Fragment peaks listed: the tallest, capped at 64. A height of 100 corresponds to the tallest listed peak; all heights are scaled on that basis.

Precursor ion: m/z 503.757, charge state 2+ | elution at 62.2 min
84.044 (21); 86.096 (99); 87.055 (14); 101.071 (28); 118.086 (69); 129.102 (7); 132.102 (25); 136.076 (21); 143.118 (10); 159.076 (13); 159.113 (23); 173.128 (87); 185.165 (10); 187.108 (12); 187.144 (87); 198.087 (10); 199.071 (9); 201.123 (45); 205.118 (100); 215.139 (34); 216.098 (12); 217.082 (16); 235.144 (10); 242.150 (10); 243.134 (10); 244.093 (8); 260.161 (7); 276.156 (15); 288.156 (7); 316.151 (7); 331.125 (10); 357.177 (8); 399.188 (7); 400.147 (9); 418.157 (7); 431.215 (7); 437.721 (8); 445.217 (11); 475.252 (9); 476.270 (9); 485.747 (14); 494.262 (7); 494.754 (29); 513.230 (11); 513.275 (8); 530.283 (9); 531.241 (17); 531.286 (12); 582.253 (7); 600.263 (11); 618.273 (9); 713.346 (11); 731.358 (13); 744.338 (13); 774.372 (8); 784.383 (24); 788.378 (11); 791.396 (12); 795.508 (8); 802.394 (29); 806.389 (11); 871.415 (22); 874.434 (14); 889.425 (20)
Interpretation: SLSDQSLASV (0.75); alternatively SISDQSIASV (0.25)
Peak labels (top candidate):
immonium Q-NH3	84.04
immonium L/I	86.10
immonium Q	101.07
y1+	118.09
int(AS)	159.08
a2+	173.13
y2-H2O+	187.11
int(QS-H2O)	198.09
b2+	201.12
y2+	205.12
int(QS)	216.10
int(DQ)	244.09
a3+	260.16
y3+	276.16
b3+	288.16
int(LSD)	316.15
int(SDQ)	331.13
int(SDQS)	418.16
y5+	476.27
parent-H2O++	494.75
b5-H2O+	513.23
b5+	531.24
b6-H2O+	600.26
b6+	618.27
b7-H2O+	713.35
b7+	731.36
b8-H2O+	784.38
y8-H2O+	788.38
b8+	802.39
y8+	806.39
b9-H2O+	871.42
b9+	889.43

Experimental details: Derived from Homo sapiens. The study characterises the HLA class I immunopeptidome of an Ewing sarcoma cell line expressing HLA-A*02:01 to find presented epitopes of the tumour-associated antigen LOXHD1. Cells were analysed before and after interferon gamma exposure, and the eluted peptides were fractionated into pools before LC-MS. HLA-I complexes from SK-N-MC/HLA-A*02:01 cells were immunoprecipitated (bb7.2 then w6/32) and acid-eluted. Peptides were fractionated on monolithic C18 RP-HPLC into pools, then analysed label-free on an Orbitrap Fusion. Sample details: run type: fraction series; strain: SK-N-MC expressing HLA-A*02:01; material: cells; health: Ewing sarcoma; treatment: interferon gamma; dose: 100 IU/mL; time: 24 h; extract: HLA class I peptides (bb7.2 immunoprecipitation); fraction: 6. Protease: none. Acquisition: HCD on Orbitrap Fusion.